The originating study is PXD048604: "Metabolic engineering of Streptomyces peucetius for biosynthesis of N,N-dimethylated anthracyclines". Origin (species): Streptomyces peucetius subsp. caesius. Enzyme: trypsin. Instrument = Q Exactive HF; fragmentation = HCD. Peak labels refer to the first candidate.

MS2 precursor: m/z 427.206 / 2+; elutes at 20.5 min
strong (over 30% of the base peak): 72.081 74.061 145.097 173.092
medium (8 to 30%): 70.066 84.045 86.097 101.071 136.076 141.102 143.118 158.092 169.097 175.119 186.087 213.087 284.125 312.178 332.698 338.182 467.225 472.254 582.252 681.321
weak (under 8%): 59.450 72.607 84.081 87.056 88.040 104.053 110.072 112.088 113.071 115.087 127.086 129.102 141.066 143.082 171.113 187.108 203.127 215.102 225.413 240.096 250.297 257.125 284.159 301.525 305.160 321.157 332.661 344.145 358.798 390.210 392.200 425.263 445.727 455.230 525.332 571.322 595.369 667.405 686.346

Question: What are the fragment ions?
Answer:
mz,ion
175.119,y_1
338.182,y_2
467.225,y_3
582.252,y_4
681.321,y_5
173.092,b_2
158.092,y_1-17
321.157,y_2-17
74.061,a_1
145.097,a_2
143.118,int. AV-28
171.113,int. AV
187.108,int. VD-28
215.102,int. VD
344.145,int. VDE
72.081,immonium V
84.045,immonium E-18
88.040,immonium D
112.088,immonium R-17
136.076,immonium Y

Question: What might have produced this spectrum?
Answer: TAVDEYR
Estimated confidence: 0.99
Competing matches: -

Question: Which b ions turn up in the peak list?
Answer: b2.